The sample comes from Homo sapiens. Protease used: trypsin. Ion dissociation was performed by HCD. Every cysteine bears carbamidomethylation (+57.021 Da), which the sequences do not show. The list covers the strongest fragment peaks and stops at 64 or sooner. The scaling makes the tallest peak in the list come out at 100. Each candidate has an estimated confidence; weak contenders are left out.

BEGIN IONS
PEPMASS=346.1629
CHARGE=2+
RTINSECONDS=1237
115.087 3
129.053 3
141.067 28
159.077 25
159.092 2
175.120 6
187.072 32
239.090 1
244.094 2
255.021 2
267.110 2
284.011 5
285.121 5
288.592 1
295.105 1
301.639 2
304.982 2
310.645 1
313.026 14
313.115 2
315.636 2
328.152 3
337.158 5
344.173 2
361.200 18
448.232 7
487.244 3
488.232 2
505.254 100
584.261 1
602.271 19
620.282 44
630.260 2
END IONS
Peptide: ADGSWR
Match confidence: firm, 99%
Molecular formula: C29H42N10O10; Calculated monoisotopic mass: 690.3085 Da; Share of listed intensity explained: 78%; Protein match: Basal cell adhesion molecule (BCAM, P50895); Species: Homo sapiens; Residues the ladder does not order: none
Assignments: 505.254 y4, 620.282 y5, 187.072 b2, 159.077 a2, 602.271 y5-18, 361.200 y2, 448.232 y3, 175.120 y1, 337.158 precursor-18^2, 487.244 y4-18, 313.115 b4-18, 159.092 Imm-W, 244.094 b3, 488.232 y4-17, 301.639 y5-18^2, 344.173 y2-17, 310.645 y5^2